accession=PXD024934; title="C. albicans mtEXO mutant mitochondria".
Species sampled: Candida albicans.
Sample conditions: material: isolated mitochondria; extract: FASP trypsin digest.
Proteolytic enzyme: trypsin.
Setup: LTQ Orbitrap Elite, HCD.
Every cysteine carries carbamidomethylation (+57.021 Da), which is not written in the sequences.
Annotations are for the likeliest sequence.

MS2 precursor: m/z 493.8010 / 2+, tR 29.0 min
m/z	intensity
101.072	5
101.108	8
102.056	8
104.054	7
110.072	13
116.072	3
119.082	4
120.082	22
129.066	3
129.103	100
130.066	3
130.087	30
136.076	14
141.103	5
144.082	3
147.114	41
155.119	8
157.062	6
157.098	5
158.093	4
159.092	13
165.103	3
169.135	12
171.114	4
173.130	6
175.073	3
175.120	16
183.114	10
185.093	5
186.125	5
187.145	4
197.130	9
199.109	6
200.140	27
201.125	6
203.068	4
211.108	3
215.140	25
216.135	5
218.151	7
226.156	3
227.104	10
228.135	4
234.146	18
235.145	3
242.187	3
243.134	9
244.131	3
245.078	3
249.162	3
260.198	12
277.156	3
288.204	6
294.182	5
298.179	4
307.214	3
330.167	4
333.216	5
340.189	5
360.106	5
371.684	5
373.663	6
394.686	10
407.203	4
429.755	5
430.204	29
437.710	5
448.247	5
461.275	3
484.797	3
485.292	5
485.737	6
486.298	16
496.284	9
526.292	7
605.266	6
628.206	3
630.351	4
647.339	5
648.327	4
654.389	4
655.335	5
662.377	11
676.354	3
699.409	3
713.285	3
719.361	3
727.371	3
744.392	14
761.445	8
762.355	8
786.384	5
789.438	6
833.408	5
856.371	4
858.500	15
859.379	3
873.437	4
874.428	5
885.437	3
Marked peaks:
147.114 → y1
234.146 → y2
333.216 → y3
448.247 → y4
662.377 → y6
761.445 → y7
858.500 → y8
429.755 → y8^2+
226.156 → b2
654.389 → b6
129.103 → y1-18
130.087 → y1-17
216.135 → y2-18
307.214 → b3-18
101.108 → a1
484.797 → precursor-18^2+
485.292 → precursor-17^2+
298.179 → internal PVT
330.167 → internal TID
526.292 → internal PVTID
Putative peptide: KPVTIDVSK, probability 0.99
Modifications: none | Theoretical neutral mass: 985.5808 Da | Precursor mass error: +6.7 ppm | Cleavages seen: 7 of 8 | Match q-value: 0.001 | Source protein: ATP synthase subunit d, mitochondrial (ATP7, Q59PV8) | Position in protein: 81-89 | Organism: Candida albicans | Observed mass: 985.587 Da | Cleavage: one end was not made by the enzyme